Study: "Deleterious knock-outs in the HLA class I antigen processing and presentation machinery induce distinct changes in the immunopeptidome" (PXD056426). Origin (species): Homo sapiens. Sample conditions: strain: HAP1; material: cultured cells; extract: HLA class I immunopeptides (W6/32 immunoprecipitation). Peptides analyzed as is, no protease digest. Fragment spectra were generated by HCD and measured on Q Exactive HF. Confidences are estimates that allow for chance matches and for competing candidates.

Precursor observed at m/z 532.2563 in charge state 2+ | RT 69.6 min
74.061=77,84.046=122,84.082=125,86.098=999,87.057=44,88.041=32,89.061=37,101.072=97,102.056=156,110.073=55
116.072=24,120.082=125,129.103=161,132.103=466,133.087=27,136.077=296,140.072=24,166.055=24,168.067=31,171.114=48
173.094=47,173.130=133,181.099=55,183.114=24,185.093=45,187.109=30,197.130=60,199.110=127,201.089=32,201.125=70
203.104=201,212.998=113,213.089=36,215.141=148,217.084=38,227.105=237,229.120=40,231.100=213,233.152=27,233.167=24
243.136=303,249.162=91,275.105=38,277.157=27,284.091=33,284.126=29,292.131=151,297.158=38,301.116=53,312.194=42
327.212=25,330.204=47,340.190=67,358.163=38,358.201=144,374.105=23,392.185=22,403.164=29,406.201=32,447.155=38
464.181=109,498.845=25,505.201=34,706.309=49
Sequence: IEYQGDPEL 98%
Formula: C47H70N10O18
Theoretical neutral mass: 1062.4870 Da
Matched intensity: 60%
Bonds covered: 4 of 8
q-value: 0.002
From protein: Sphingomyelin phosphodiesterase 4 (SMPD4, Q9NXE4)
Position in protein: 724-732
Protein's organism: Homo sapiens
Measured neutral mass: 1062.498 Da
Stretches of unproven order: I1-E2, Q4-D6, P7-E8
Matched peaks: imm(E-H2O) = 84.05, imm(L/I) = 86.10, imm(D) = 88.04, imm(Q) = 101.07, imm(E) = 102.06, y1 = 132.10, imm(Y) = 136.08, int(DP-CO) = 185.09, int(PE-CO) = 199.11, int(DP) = 213.09, a2 = 215.14, int(PE) = 227.11, b2 = 243.14, int(YQ) = 292.13, int(QGD) = 301.12, y3-H2O = 340.19, y3 = 358.20, b3 = 406.20, int(YQGD) = 464.18, b6 = 706.31